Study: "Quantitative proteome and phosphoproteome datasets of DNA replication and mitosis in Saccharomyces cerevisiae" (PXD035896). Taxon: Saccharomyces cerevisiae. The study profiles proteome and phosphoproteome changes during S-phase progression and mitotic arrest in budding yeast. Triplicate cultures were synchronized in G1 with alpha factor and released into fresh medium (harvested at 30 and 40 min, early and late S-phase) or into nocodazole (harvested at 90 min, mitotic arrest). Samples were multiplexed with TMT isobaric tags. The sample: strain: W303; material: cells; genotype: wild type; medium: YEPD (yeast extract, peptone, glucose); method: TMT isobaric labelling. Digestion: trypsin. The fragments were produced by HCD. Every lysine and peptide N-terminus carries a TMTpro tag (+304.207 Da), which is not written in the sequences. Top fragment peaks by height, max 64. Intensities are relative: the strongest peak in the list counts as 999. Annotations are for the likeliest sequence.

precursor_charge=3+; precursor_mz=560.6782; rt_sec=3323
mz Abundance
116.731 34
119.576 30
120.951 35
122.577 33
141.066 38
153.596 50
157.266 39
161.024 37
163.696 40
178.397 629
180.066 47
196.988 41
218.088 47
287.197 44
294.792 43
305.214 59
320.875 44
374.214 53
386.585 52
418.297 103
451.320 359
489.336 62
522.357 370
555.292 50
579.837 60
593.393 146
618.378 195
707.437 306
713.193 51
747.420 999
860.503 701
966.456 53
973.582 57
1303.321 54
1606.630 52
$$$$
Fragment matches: 305.214 is whole tag | 418.297 is b1+ | 451.320 is y1+ | 489.336 is b2+ | 522.357 is y2+ | 593.393 is y3+ | 618.378 is b3+ | 707.437 is y4+ | 747.420 is b4+ | 860.503 is b5+ | 973.582 is b6+
Potential peptides: {"LAEELINAAK": "99%"}
Chemical formula: C63[13C]14H132N14[15N]4O22
Explained intensity: 67%
Source protein: Small ribosomal subunit protein uS7 (RPS5, P26783)
Residues: 194-203
Observed mass: 1679.013 Da